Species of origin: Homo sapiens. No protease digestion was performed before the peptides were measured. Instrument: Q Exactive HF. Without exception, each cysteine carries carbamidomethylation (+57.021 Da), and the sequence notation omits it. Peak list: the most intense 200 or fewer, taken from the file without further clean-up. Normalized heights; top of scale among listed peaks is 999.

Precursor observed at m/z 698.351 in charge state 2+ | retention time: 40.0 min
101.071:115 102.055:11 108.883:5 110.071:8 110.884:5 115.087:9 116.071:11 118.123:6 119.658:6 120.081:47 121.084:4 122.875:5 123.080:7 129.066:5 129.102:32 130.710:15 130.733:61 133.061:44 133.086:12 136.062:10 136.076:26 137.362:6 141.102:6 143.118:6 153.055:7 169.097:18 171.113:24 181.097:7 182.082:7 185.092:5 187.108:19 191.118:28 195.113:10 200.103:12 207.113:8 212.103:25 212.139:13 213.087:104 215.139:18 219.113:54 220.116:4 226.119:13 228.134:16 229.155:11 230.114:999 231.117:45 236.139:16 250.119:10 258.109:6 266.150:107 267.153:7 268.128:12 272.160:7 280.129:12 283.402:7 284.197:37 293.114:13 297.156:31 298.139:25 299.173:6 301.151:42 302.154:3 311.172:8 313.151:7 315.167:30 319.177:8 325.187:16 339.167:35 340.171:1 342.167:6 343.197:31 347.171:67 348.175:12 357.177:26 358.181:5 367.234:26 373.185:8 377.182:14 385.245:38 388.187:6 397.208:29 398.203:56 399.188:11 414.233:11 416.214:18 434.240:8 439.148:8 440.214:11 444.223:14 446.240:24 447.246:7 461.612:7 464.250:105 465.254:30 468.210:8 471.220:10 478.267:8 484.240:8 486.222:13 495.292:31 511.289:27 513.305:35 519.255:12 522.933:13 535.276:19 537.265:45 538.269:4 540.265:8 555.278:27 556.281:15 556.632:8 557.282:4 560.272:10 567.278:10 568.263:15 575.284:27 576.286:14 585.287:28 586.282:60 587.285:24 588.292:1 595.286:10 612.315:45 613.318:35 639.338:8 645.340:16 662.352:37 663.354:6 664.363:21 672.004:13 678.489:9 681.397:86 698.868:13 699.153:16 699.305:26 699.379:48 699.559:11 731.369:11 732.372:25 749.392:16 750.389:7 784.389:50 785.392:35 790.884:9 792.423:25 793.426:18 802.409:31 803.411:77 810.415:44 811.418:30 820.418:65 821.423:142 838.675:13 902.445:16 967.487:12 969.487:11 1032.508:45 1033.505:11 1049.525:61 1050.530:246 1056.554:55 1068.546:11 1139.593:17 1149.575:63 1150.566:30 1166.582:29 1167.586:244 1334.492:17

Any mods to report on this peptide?
Modifications to report: none.

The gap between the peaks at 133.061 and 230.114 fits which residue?
It works out to 97.053, which fits proline (P) (residue mass 97.053).

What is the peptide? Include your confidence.
FAQPPAPTPTSAPN, confident, 99%

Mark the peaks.
230.114 -> y2+, 101.071 -> immonium Q, 266.150 -> int. PPA, 464.250 -> int. PPAPT, 213.087 -> y2-NH3+, 347.171 -> b3+, 1049.525 -> y11+, 586.282 -> y6+, 219.113 -> b2+, 784.389 -> y8+, 120.081 -> immonium F, 612.315 -> b6+, 1032.508 -> y11-NH3+, 231.117 -> y2+ iso1, 810.415 -> b8+, 133.061 -> y1+, 301.151 -> y3+, 613.318 -> b6+ iso1, 785.392 -> y8+ iso1, 297.156 -> int. AQP, 811.418 -> b8+ iso1, 465.254 -> int. PPAPT iso1, 1166.582 -> b12+, 397.208 -> int. PTPT, 191.118 -> a2+, 555.278 -> int. PTPTSA, 357.177 -> int. PTSA, 212.103 -> y2-H2O+, 587.285 -> y6+ iso1, 169.097 -> int. PA, 556.281 -> int. PTPTSA iso1, 444.223 -> b4+, 226.119 -> int. QP, 348.175 -> b3+ iso1, 200.103 -> int. AQ, 1033.505 -> y11-NH3+ iso1, 195.113 -> int. PP, 595.286 -> b6-NH3+, 471.220 -> y5-H2O+, 484.240 -> int. PTPTS, 319.177 -> a3+, 267.153 -> int. PPA iso1, 388.187 -> y4+, 141.102 -> int. PA-CO, 358.181 -> int. PTSA iso1, 121.084 -> immonium F iso1, 557.282 -> int. PTPTSA iso2, 220.116 -> b2+ iso1, 302.154 -> y3+ iso1, 588.292 -> y6+ iso2

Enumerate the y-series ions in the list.
y1, y2, y3, y4, y6, y8 and y11.